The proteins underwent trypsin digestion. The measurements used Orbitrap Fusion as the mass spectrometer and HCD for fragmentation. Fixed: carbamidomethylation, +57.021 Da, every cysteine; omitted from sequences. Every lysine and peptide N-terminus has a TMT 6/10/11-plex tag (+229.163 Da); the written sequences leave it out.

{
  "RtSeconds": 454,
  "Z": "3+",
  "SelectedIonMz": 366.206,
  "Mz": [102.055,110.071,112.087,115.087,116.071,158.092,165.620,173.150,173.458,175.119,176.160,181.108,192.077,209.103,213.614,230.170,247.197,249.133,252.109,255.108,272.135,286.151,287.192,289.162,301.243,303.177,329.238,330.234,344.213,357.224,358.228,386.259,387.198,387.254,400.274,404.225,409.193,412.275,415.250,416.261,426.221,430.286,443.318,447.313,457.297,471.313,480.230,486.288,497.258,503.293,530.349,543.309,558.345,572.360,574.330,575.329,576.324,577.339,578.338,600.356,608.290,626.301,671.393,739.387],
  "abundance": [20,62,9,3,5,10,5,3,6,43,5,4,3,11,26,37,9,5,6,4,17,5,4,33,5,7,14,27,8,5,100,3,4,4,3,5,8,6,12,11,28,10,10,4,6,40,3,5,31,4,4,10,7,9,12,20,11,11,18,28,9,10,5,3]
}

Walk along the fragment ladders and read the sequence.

The precursor m/z of 366.206 at charge 3+ translates to a neutral mass of 1095.596 Da.

Reading the y ions from the C-terminus, with water plus a proton (19.018) as the start:
y1 175.119: +156.101 = R
y2 289.162: +114.043 = N
y3 426.221: +137.059 = H
y4 497.258: +71.037 = A
y5 626.301: +129.043 = E
y6 739.387: +113.086 = L/I
MH+ exceeds the last y ion by 357.22, corresponding to Q with the terminal +229.16

Beginning at a proton (1.007), read the b ions from the N-terminus:
b1 358.228: +357.221 = Q with the terminal +229.16
b2 471.313: +113.085 = L/I
b3 600.356: +129.043 = E
b4 671.393: +71.037 = A
How far from the last b ion to MH+ minus water? 407.20 = a stretch that the mass alone does not identify

The peptide QLEAHNR is the match, with a theoretical mass of 1095.599 Da. The ladders do not distinguish L from I.

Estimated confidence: 0.99
Fragment annotation:
175.119 y1
289.162 y2
426.221 y3
213.614 y3++
497.258 y4
249.133 y4++
626.301 y5
739.387 y6
358.228 b1
471.313 b2
600.356 b3
671.393 b4
158.092 y1-NH3
272.135 y2-NH3
409.193 y3-NH3
480.230 y4-NH3
608.290 y5-H2O
330.234 a1
443.318 a2
572.360 a3
181.108 AH-CO internal
209.103 AH internal
252.109 HN internal
102.055 imm E
110.071 imm H
112.087 imm R-NH3
230.170 whole tag